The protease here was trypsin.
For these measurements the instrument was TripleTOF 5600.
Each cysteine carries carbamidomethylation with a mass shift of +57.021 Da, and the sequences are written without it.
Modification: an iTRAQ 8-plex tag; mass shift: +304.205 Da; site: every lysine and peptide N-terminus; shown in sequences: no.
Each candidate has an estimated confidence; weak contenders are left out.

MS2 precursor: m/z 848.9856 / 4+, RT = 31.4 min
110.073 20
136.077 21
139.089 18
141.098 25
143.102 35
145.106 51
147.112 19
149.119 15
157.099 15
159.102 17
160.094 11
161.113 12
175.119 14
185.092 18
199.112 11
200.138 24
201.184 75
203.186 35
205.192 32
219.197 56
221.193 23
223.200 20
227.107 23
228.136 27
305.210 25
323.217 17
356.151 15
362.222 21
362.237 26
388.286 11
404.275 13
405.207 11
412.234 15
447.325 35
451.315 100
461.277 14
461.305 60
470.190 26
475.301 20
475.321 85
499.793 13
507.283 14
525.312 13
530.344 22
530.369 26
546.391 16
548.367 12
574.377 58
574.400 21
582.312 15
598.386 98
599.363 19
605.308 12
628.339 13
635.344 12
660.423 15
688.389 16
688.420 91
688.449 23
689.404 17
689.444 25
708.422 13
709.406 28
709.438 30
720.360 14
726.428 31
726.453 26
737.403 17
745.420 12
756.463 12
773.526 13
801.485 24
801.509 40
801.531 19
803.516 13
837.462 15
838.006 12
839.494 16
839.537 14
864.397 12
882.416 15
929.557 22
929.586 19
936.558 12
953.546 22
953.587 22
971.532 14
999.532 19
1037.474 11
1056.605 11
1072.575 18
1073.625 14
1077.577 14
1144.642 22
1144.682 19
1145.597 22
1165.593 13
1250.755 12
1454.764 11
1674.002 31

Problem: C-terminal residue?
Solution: Residue: lysine (K).

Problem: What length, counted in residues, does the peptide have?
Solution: Peptide length = 23 residues.

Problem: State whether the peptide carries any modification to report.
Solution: None to report.

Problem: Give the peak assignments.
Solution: 451.32 (y1); 598.39 (y2); 688.42 (b4); 475.32 (b2); 574.38 (b3); 801.51 (b5); 447.33 (a2); 1674.00 (b11); 709.41 (y3-17); 470.19 (internal PEEN); 726.45 (y3); 362.24 (b1); 953.59 (y5); 1144.68 (b9); 929.59 (b6); 546.39 (a3); 839.54 (y4); 1073.63 (b8); 525.31 (y6-17^2+); 773.53 (a5); 1250.76 (y8); 756.46 (internal PKPE); 936.56 (y5-17); 1056.61 (b8-17)

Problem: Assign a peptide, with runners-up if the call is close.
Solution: GLVNLQSGAPKPEENPSLNIQFK
Posterior probability: 99%

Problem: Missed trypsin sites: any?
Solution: Count: 0.

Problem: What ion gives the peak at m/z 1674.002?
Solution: At m/z 1674.002: b11, corresponding to the first 11 residues (GLVNLQSGAPK), charge 1+.

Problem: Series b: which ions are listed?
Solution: b1, b2, b3, b4, b5, b6, b8, b9 and b11.

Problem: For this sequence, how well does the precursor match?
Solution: Error -2.9 ppm vs. calculated m/z 848.9881.